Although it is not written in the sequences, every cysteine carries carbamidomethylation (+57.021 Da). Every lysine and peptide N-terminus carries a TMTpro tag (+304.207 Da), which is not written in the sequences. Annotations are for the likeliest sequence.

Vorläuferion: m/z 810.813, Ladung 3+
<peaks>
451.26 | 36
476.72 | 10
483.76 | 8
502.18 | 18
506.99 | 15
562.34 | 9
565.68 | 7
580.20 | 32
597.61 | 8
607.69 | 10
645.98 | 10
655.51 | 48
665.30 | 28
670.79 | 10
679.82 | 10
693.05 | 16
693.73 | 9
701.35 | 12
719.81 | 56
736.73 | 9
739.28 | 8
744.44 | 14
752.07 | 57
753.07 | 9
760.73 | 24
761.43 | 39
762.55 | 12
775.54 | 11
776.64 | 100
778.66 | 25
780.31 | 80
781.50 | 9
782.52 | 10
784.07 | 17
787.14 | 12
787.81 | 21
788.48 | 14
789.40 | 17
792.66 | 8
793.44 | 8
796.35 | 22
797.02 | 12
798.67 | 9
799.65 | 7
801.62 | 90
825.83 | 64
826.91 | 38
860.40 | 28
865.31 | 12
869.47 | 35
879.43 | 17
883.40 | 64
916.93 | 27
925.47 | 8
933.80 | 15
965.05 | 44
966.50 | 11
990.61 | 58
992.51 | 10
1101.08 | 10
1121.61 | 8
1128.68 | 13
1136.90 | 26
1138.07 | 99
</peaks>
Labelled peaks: y1 451.26; y2 580.20; y4 780.31; y5 879.43; y6 992.51; y7 1121.61; b3(2+) 476.72; b5(2+) 597.61; b6(2+) 655.51; b7(2+) 719.81; b8(2+) 776.64; b9(2+) 825.83; b10(2+) 869.47; b12(2+) 990.61; a2 796.35; y4 13C 781.50
Sequences that fit:
1. SKQLEDELVSLQ[+0.9840]K | confident, 99%
Modifications: deamidation on Q12 | Calculated monoisotopic mass: 2429.4199 Da | Explained intensity: 37% | Cleavages seen: 9 of 12 | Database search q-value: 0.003 | Taxon: Homo sapiens | Residues whose order the peaks leave open: S1-Q3, L4-E5

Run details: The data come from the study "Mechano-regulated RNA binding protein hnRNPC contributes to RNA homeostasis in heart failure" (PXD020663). This one is from Homo sapiens. Enzyme used for proteolysis: trypsin. MS2 spectra: CID, acquired on Orbitrap Fusion Lumos. Fragments were measured at unit resolution, so match them within 0.5 m/z.